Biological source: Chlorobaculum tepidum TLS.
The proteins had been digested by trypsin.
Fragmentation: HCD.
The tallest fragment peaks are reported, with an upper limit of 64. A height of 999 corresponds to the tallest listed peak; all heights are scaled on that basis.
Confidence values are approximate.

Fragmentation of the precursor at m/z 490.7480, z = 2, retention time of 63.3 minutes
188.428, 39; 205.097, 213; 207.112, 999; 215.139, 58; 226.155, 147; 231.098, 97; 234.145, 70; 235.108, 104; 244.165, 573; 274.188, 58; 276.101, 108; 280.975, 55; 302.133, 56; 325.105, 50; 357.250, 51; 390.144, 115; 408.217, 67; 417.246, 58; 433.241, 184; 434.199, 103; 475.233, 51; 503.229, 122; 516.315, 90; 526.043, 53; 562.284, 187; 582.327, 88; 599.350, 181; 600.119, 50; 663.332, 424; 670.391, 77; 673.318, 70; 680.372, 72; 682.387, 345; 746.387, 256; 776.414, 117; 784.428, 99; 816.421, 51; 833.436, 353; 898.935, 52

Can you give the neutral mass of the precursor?
The neutral mass is 979.481 Da, from (m/z − 1.00728) × 2.

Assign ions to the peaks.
{"207.112": "a2", "226.155": "y2-18", "235.108": "b2", "244.165": "y2", "357.250": "y3", "390.144": "int M[Oxidation]QN", "503.229": "int M[Oxidation]QNL", "582.327": "y5-17", "599.350": "y5", "682.387": "y6-64", "746.387": "y6"}

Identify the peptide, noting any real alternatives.
SFM[Oxidation]QNLPK
Est. probability: 99%
Likely also present: FGLTEAQSK (2+, m/z 490.75): b2 205.097, y2 234.145, y4 433.241, y5 562.284, y6 663.332, y7 776.414, y8 833.436